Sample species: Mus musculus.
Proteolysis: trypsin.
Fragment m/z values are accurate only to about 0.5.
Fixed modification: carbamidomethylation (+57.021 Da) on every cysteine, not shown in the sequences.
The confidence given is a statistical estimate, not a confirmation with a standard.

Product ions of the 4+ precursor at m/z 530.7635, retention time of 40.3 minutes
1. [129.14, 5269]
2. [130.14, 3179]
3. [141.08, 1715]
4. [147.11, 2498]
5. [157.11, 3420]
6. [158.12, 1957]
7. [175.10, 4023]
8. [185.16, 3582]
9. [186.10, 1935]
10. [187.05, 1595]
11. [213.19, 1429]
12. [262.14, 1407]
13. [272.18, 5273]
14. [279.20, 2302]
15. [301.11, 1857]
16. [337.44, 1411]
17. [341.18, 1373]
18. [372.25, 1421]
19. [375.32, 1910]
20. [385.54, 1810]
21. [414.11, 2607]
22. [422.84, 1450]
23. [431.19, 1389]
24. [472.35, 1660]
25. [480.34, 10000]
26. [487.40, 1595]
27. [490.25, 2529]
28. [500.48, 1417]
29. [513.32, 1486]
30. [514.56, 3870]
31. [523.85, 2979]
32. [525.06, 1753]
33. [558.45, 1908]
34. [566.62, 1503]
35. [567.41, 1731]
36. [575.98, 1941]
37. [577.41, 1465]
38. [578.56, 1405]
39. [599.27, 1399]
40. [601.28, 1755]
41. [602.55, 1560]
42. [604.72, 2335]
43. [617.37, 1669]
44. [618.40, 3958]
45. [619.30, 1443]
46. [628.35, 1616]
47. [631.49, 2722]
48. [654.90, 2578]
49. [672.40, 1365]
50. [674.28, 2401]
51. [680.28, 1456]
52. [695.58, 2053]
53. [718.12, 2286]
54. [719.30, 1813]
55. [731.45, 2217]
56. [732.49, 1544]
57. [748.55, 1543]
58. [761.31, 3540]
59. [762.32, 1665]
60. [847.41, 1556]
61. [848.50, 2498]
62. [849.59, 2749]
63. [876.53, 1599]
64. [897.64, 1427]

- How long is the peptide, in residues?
  Length: 18 residues.

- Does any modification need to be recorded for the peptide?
  None.

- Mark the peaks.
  {"y_1+": 175.10, "y_3+": 375.32, "y_4+": 490.25, "y_5+": 618.40, "y_6+": 731.45, "b_4++": 279.20, "b_7++": 422.84, "b_8++": 480.34, "b_9++": 523.85, "b_10++": 567.41, "b_11++": 631.49, "b_12++": 695.58, "y_5-NH3+": 601.28, "a_1+": 129.14, "y_1-H2O+ or b_2++": 157.11, "y_5+ 13C": 619.30}

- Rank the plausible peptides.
  RREDSLSDSSQQLQDSLR
Probability: 99%

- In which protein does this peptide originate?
  ELKS/Rab6-interacting/CAST family member 1 (Erc1, Q99MI1), residues 820 to 837.

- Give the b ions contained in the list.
  b4, b7, b8, b9, b10, b11 and b12.

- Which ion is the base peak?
  Peak at m/z 480.34, assigned b_8++: the first 8 residues (RREDSLSD), charge 2+.